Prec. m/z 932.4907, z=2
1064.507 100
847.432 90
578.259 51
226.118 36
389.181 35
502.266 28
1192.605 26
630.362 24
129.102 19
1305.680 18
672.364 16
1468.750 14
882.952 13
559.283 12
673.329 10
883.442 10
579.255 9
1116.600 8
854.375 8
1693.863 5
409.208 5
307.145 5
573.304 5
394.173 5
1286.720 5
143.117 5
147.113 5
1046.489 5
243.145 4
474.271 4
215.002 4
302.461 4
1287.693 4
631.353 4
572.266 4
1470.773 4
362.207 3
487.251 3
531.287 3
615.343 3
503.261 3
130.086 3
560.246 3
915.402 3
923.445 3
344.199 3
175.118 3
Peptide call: VAPQYLKPLFEPSSC(cam)K, 99%
Chemical formula: C86H134N20O24S
Precursor mass error: +3.6 ppm
Share of listed intensity explained: 85%
Bonds covered: 11 of 15
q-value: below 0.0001
Source protein: Presequence protease, mitochondrial (100120144, A0A7M7G4T9)
Species: Nasonia vitripennis
Neutral mass: 1862.967 Da
Order taken from the database: P3-Q4, P8-L9, F10-E11, P12-S13
Assigned peaks: 147.113 -> y1 | 307.145 -> y2 | 394.173 -> y3 | 578.259 -> y5 | 854.375 -> y7 | 1064.507 -> y9 | 1192.605 -> y10 | 1305.680 -> y11 | 1468.750 -> y12 | 1693.863 -> y14 | 847.432 -> y14^2 | 882.952 -> y15^2 | 559.283 -> b5 | 672.364 -> b6 | 1286.720 -> b11 | 1470.773 -> b13 | 129.102 -> y1-18 | 130.086 -> y1-17 | 560.246 -> y5-18 | 1046.489 -> y9-18 | 1287.693 -> y11-18 | 143.117 -> a2 | 226.118 -> int. PQ | 389.181 -> int. PQY | 487.251 -> int. PLFE | 502.266 -> int. PQYL | 630.362 -> int. PQYLK

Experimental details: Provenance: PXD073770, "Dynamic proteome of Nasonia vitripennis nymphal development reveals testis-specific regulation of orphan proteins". Organism: Nasonia vitripennis. The protease used was trypsin. Which instrument? Q Exactive HF.